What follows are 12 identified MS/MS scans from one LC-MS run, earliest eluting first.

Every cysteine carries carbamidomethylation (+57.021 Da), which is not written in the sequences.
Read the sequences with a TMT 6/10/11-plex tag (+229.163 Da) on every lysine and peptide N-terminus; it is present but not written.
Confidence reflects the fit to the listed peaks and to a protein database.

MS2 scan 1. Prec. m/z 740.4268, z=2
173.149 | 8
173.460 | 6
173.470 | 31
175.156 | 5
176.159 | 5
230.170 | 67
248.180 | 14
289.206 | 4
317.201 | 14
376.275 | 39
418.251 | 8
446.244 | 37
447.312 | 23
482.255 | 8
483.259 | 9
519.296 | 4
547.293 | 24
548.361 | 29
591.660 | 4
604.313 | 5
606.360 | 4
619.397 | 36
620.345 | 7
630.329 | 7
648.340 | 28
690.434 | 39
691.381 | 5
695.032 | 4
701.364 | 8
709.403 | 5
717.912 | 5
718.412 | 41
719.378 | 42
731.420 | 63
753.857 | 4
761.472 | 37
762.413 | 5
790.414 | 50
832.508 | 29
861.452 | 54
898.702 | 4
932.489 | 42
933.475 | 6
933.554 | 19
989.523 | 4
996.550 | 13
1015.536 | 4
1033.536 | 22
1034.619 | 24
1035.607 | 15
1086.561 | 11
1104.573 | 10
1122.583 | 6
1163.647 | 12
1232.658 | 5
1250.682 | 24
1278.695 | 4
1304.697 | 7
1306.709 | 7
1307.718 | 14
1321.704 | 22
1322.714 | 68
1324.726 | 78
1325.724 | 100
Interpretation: SETTAAAATAK
How sure: 99%
Fragment matches: y1 at 376.275; y2 at 447.312; y3 at 548.361; y4 at 619.397; y5 at 690.434; y6 at 761.472; y7 at 832.508; y8 at 933.554; y10 at 1163.647; b1 at 317.201; b2 at 446.244; b3 at 547.293; b4 at 648.340; b5 at 719.378; b6 at 790.414; b7 at 861.452; b8 at 932.489; b9 at 1033.536; b10 at 1104.573; b4-H2O at 630.329; b5-H2O at 701.364; b10-H2O at 1086.561; a1 at 289.206; a2 at 418.251; a3 at 519.296; a4 at 620.345; a5 at 691.381; precursor-H2O++ at 731.420; tag ion at 230.170

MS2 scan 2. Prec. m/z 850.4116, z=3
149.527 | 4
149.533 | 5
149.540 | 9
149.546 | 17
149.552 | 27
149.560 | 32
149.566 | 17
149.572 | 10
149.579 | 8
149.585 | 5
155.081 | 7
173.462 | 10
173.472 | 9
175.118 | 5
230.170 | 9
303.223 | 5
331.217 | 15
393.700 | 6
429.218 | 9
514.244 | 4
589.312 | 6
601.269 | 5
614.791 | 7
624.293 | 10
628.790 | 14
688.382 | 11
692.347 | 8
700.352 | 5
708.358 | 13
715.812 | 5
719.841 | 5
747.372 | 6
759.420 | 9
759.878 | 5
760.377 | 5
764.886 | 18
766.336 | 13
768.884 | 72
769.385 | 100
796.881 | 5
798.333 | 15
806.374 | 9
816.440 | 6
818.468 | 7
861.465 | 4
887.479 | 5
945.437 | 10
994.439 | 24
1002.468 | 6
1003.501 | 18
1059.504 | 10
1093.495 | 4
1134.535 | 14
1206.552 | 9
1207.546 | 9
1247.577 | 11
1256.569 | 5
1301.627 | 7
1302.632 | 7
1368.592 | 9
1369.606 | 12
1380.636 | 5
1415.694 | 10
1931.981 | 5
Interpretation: TGNSVAGAGDQNPGVGMGSGSSQQR selected as M+1
How sure: 90%
Fragment matches: y1 at 175.118; y8 at 806.374; y10 at 994.439; y11 at 1093.495; y13 at 1247.577; y13++ at 624.293; b1 at 331.217; b4 at 589.312; b5 at 688.382; b6 at 759.420; b7 at 816.440; b8 at 887.479; b12 at 1301.627; a1 at 303.223; tag ion at 230.170; b12 isotope at 1302.632

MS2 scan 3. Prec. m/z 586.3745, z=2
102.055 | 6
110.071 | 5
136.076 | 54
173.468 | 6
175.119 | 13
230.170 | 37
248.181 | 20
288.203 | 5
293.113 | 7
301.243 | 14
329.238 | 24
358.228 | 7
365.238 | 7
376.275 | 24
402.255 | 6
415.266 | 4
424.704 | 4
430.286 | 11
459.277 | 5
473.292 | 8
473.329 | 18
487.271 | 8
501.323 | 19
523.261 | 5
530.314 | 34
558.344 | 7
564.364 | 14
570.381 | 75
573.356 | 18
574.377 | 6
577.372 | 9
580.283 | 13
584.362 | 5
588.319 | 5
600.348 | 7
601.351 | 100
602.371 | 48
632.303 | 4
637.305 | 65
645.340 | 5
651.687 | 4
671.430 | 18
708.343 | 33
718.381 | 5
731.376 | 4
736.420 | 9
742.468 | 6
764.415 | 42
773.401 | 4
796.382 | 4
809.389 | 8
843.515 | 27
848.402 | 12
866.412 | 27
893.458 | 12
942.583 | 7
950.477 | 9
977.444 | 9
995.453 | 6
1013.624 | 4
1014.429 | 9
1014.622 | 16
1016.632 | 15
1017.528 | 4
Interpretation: VTATPPK
How sure: 99%
Fragment matches: y1 at 376.275; y2 at 473.329; y3 at 570.381; y4 at 671.430; y5 at 742.468; y6 at 843.515; b1 at 329.238; b2 at 430.286; b3 at 501.323; b4 at 602.371; b4-H2O at 584.362; a1 at 301.243; a4 at 574.377; precursor-H2O++ at 577.372; tag ion at 230.170
Likely co-fragmented peptide: TAAGAYEGTAGGYNAR (3+, m/z 586.96): y1 at 175.119; b2 at 402.255; b3 at 473.292; y4 at 523.261; b4 at 530.314; y5 at 580.283; b5 at 601.351; y6 at 637.305; y7 at 708.343; b6 at 764.415; y8 at 809.389; y9 at 866.412; b7 at 893.458; b8 at 950.477; y10 at 995.453

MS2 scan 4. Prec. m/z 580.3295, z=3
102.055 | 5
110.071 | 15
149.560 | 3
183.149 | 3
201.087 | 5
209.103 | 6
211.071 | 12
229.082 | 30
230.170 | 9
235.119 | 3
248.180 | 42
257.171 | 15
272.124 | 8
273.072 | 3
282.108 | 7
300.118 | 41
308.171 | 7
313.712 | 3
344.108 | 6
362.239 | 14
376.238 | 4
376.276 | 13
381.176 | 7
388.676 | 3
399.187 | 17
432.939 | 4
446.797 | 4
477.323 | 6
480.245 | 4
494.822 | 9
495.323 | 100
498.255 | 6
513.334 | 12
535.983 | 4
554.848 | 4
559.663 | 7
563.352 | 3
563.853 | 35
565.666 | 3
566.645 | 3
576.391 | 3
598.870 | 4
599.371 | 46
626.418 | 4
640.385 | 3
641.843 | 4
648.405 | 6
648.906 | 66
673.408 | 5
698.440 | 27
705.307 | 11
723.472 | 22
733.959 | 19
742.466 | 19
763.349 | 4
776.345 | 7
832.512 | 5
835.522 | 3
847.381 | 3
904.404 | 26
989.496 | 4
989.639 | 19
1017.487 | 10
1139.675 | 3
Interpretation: EACNAAGIPLHK
How sure: 90%
Fragment matches: y1 at 376.276; y2 at 513.334; y2++ at 257.171; y3 at 626.418; y3++ at 313.712; y4 at 723.472; y4++ at 362.239; y2-H2O at 495.323; imm. E at 102.055; imm. H at 110.071; tag ion at 230.170

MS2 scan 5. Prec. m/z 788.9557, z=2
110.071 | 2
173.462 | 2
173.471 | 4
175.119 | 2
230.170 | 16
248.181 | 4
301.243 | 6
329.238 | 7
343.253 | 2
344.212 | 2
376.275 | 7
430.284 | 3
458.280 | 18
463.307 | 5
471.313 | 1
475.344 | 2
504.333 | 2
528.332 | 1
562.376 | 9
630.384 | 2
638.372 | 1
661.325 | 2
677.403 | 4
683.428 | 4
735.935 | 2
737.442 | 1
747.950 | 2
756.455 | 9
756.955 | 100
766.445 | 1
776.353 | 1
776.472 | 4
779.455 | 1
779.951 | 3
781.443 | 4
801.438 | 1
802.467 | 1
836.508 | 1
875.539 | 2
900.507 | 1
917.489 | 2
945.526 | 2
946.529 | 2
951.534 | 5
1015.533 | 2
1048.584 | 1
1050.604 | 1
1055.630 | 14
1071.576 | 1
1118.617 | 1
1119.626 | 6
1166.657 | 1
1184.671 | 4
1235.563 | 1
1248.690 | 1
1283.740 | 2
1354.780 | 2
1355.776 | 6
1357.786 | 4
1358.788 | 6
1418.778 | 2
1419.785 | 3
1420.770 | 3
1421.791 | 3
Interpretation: VEPM(ox)VVDVSK
How sure: 99%
Fragment matches: y1 at 376.275; y2 at 463.307; y3 at 562.376; y4 at 677.403; y5 at 776.472; y6 at 875.539; y8 at 1119.626; b1 at 329.238; b2 at 458.280; b5 at 801.438; b6 at 900.507; b7 at 1015.533; y8-CH4SO at 1055.630; y9-CH4SO at 1184.671; b4-CH4SO at 638.372; b5-CH4SO at 737.442; b6-CH4SO at 836.508; b7-CH4SO at 951.534; b8-CH4SO at 1050.604; a1 at 301.243; a2 at 430.284; precursor-CH4SO++ at 756.955; precursor-H2O++ at 779.951; tag ion at 230.170

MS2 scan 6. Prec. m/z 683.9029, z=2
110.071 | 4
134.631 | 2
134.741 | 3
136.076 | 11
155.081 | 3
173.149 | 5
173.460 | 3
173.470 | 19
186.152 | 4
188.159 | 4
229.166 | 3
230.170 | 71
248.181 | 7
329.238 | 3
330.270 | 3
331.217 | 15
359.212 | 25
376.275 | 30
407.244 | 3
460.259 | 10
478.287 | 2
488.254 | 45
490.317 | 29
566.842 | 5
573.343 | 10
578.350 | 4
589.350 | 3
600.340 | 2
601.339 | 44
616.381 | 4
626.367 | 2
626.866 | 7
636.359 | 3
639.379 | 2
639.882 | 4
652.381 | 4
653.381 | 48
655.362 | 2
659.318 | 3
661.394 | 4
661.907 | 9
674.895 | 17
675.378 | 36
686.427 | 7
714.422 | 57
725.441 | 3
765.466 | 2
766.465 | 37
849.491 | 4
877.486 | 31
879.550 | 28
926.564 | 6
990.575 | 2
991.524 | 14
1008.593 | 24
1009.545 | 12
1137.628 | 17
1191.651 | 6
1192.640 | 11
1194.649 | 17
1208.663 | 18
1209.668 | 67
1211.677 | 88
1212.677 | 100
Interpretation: EELLYNK
How sure: 99%
Fragment matches: y1 at 376.275; y2 at 490.317; y3 at 653.381; y4 at 766.465; y5 at 879.550; y6 at 1008.593; b1 at 359.212; b2 at 488.254; b3 at 601.339; b4 at 714.422; b5 at 877.486; b6 at 991.524; y3-NH3 at 636.359; y6-H2O at 990.575; a1 at 331.217; a2 at 460.259; a3 at 573.343; a4 at 686.427; a5 at 849.491; precursor-H2O++ at 674.895; imm. Y at 136.076; tag ion at 230.170

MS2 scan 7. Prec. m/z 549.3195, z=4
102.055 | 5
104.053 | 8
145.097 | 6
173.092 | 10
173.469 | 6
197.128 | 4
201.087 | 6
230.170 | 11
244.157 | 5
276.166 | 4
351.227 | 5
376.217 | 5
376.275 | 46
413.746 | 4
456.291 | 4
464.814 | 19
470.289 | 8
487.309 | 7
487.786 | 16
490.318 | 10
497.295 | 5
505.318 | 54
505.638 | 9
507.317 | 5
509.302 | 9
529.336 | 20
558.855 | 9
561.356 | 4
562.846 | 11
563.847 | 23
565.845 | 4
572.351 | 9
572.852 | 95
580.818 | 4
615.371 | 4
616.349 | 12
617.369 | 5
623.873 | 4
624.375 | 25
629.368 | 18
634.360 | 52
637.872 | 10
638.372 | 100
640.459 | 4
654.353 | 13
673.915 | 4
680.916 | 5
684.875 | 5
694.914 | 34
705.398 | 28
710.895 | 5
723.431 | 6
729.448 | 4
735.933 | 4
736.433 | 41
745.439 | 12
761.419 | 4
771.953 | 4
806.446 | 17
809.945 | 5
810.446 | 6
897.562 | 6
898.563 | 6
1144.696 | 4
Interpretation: KLIDESMLTAEEK
How sure: 99%
Fragment matches: y1 at 376.275; y2 at 505.318; y3 at 634.360; y4 at 705.398; y5 at 806.446; b4++ at 464.814; b5++ at 529.336; b6 at 1144.696; b6++ at 572.852; b7++ at 638.372; b8++ at 694.914; b9++ at 745.439; y2-H2O at 487.309; y2-H2O++ at 244.157; y3-H2O at 616.349; b6-H2O++ at 563.847; b7-H2O++ at 629.368; b9-H2O++ at 736.433; b10-H2O++ at 771.953; internal TA-CO at 145.097; internal TA at 173.092; internal AE at 201.087; imm. E at 102.055; imm. M at 104.053; tag ion at 230.170

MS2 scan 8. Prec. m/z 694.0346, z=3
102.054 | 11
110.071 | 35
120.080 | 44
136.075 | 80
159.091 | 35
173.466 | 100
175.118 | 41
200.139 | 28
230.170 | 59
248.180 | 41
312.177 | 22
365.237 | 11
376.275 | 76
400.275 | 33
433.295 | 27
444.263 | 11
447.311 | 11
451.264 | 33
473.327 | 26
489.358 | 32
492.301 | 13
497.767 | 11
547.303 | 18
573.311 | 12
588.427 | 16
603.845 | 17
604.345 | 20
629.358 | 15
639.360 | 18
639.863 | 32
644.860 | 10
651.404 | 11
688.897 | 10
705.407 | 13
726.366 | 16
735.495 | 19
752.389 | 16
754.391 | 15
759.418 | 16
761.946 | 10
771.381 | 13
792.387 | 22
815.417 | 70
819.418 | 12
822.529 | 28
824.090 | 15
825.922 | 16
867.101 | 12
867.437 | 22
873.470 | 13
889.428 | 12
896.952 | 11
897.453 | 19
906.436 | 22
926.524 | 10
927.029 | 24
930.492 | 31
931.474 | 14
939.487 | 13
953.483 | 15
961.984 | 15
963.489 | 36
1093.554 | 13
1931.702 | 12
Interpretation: VDEFGELIRPEDYLR
How sure: 99%
Fragment matches: y1 at 175.118; y3 at 451.264; y6 at 792.387; y12++ at 754.391; b2 at 444.263; b3 at 573.311; b6 at 906.436; b9++ at 644.860; b12++ at 815.417; b13++ at 896.952; b14++ at 953.483; y14-H2O++ at 867.437; imm. E at 102.054; imm. F at 120.080; imm. Y at 136.075; tag ion at 230.170; b13++ isotope at 897.453

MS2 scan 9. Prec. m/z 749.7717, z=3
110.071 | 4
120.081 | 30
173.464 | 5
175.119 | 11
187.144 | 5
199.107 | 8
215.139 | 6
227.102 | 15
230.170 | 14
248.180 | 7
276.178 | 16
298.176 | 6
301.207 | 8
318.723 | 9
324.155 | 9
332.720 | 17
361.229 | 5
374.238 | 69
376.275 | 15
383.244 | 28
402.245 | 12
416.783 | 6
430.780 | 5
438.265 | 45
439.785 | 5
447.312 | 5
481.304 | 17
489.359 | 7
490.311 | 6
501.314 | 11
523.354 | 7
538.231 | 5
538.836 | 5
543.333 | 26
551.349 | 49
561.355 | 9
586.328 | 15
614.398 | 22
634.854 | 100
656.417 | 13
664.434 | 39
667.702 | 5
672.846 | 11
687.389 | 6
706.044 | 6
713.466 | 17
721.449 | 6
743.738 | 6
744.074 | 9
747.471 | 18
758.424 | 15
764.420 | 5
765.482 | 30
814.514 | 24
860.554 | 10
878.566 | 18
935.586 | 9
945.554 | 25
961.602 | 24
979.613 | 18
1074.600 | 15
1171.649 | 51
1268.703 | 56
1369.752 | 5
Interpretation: AHLLTLTPPEMTVLVGGLR
How sure: 99%
Fragment matches: y1 at 175.119; y4 at 402.245; y5 at 501.314; y6 at 614.398; y7 at 713.466; y8 at 814.514; y9 at 945.554; y10 at 1074.600; y11 at 1171.649; y11++ at 586.328; y12 at 1268.703; y12++ at 634.854; y13 at 1369.752; b1 at 301.207; b2 at 438.265; b3 at 551.349; b3++ at 276.178; b4 at 664.434; b4++ at 332.720; b5 at 765.482; b5++ at 383.244; b6 at 878.566; b6++ at 439.785; b7 at 979.613; b7++ at 490.311; b8++ at 538.836; b5-H2O at 747.471; b5-H2O++ at 374.238; b6-H2O at 860.554; b6-H2O++ at 430.780; b7-H2O at 961.602; b7-H2O++ at 481.304; a3 at 523.354; internal LT-CO at 187.144; internal TP at 199.107; internal LT at 215.139; internal PE at 227.102; internal PPE at 324.155; imm. H at 110.071; tag ion at 230.170

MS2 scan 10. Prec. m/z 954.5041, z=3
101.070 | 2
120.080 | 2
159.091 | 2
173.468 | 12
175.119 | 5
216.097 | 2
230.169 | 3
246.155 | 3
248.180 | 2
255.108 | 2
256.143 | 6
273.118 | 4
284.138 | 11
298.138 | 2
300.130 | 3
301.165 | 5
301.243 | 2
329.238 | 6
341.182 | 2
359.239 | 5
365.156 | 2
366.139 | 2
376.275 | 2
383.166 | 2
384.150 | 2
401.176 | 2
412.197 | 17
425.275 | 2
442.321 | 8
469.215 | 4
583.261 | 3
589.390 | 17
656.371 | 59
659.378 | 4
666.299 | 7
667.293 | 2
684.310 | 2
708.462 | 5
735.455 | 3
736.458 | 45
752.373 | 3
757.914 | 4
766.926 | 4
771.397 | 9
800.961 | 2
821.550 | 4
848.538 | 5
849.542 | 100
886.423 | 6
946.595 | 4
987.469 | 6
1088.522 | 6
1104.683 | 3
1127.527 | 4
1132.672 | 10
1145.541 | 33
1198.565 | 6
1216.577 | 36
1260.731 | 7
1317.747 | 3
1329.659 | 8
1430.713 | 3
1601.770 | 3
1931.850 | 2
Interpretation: VIFFLPWQGNTIAGTTDDPAELAR
How sure: 99%
Fragment matches: y1 at 175.119; y2 at 246.155; y3 at 359.239; y6 at 656.371; y7 at 771.397; y8 at 886.423; y9 at 987.469; y10 at 1088.522; y11 at 1145.541; y12 at 1216.577; y13 at 1329.659; y14 at 1430.713; y16 at 1601.770; b1 at 329.238; b2 at 442.321; b3 at 589.390; b4 at 736.458; b5 at 849.542; b6 at 946.595; b7 at 1132.672; b8 at 1260.731; b9 at 1317.747; y11-H2O at 1127.527; y12-H2O at 1198.565; a1 at 301.243; a4 at 708.462; a5 at 821.550; a7 at 1104.683; internal NT at 216.097; internal GNT-H2O at 255.108; internal PW-CO at 256.143; internal GNT at 273.118; internal PW at 284.138; internal PAE at 298.138; internal QGN at 300.130; internal QGNT at 401.176; internal PWQ at 412.197; internal PWQG at 469.215; internal PWQGN at 583.261; internal PWQGNT at 684.310; imm. Q at 101.070; imm. F at 120.080; imm. W at 159.091; tag ion at 230.169

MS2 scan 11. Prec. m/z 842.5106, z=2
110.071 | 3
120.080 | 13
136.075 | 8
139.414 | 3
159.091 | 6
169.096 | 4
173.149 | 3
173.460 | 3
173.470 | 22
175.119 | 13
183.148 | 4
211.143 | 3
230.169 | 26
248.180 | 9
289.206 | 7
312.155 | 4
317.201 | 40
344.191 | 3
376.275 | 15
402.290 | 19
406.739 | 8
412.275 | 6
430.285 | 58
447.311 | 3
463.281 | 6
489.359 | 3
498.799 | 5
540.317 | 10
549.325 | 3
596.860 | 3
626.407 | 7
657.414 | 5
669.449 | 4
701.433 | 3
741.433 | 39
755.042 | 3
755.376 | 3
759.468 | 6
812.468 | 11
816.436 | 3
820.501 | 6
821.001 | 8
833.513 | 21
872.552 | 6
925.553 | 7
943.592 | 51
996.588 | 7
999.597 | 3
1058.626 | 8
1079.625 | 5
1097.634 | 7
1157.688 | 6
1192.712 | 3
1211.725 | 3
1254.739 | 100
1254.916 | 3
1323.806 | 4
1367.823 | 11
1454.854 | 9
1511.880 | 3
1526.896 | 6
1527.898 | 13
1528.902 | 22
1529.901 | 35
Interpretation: SLPVDALATILSVR
How sure: 99%
Fragment matches: y1 at 175.119; y7 at 759.468; y8 at 872.552; y9 at 943.592; y10 at 1058.626; y11 at 1157.688; y12 at 1254.739; y13 at 1367.823; b1 at 317.201; b2 at 430.285; b4 at 626.407; b5 at 741.433; b6 at 812.468; b7 at 925.553; b8 at 996.588; b9 at 1097.634; b11 at 1323.806; y3-NH3 at 344.191; b2-H2O at 412.275; b9-H2O at 1079.625; b10-H2O at 1192.712; a1 at 289.206; a2 at 402.290; precursor-H2O++ at 833.513; internal LP-CO at 183.148; internal LP at 211.143; internal PVD at 312.155; tag ion at 230.169

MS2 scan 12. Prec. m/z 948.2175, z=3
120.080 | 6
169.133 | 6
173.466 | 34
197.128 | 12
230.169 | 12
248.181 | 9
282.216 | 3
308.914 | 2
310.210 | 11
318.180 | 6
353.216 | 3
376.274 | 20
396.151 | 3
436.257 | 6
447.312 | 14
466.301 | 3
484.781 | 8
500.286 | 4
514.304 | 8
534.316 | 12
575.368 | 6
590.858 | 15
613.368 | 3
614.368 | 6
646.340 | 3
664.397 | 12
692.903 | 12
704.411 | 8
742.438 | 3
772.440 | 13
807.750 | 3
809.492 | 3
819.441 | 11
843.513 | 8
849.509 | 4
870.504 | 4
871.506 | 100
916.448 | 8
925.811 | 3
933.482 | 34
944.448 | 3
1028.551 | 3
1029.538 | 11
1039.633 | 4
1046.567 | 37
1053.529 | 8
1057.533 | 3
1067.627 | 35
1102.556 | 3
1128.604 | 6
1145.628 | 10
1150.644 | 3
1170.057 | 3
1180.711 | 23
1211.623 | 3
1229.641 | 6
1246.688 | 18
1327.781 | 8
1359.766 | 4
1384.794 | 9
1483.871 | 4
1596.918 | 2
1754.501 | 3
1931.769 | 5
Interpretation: VGLDTGVPVIFGVLTVLNDEQAK
How sure: 99%
Fragment matches: y1 at 376.274; y2 at 447.312; y3 at 575.368; y4 at 704.411; y5 at 819.441; y6 at 933.482; y7 at 1046.567; y8 at 1145.628; y9 at 1246.688; y10 at 1359.766; b4 at 614.368; b6 at 772.440; b7 at 871.506; b9 at 1067.627; b10 at 1180.711; b11 at 1327.781; b12 at 1384.794; b13 at 1483.871; y6-NH3 at 916.448; y7-H2O at 1028.551; y7-NH3 at 1029.538; y8-NH3 at 1128.604; a7 at 843.513; a9 at 1039.633; internal VP-CO at 169.133; internal VP at 197.128; internal PVI at 310.210; internal IFG at 318.180; internal GVPV at 353.216; internal PVIFG at 514.304; internal PVIFGV at 613.368; imm. F at 120.080; tag ion at 230.169

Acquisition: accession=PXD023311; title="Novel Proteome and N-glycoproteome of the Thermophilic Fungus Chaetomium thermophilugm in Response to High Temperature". Organism(s): Thermochaetoides thermophila. Conditions of this sample: strain: CGMCC 3.17990; material: mycelium; medium: CCM medium; time: 3 days growth; temperature: 30, 50 and 55 °C mixed in one TMT set; fraction: 15. Protease for the digest: trypsin. Setup: Q Exactive Plus, HCD.